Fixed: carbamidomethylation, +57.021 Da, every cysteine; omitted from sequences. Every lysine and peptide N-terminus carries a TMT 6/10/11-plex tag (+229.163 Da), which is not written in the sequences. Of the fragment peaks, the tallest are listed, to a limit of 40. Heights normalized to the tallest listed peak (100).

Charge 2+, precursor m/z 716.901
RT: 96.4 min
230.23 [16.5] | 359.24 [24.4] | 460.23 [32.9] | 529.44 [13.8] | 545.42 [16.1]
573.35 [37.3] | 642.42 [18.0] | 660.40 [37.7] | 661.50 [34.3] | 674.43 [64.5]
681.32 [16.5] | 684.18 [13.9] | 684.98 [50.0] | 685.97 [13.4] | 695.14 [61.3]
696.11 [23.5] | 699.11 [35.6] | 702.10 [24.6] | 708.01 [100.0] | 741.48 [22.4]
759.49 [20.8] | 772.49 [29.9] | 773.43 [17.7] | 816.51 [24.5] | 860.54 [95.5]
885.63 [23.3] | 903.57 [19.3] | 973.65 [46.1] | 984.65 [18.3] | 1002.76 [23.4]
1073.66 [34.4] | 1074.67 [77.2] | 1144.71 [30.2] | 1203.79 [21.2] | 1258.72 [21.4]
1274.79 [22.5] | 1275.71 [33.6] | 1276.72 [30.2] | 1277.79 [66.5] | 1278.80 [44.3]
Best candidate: ETLSVGSVAAGGR
Confidence: 99%
Bonds covered: 11 of 12
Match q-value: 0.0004
Protein: Histidine--tRNA ligase, mitochondrial (Hars2, Q99KK9)
Protein positions: 350-362
Precursor neutral mass: 1431.787 Da
Identified fragments: 359.24 -> b1; 460.23 -> b2; 545.42 -> a3; 573.35 -> b3; 642.42 -> b4-18; 660.40 -> b4; 674.43 -> y8; 708.01 -> p-18^2+; 741.48 -> b5-18; 759.49 -> b5; 816.51 -> b6; 860.54 -> y10; 885.63 -> b7-18; 903.57 -> b7; 973.65 -> y11; 984.65 -> b8-18; 1002.76 -> b8; 1073.66 -> b9; 1074.67 -> y12; 1144.71 -> b10; 1258.72 -> b12

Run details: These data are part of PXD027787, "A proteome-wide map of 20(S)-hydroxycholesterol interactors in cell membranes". Sample organism: Mus musculus. Cleavage enzyme: trypsin. The experiment used CID for fragmentation. Fragment m/z values are accurate only to about 0.5.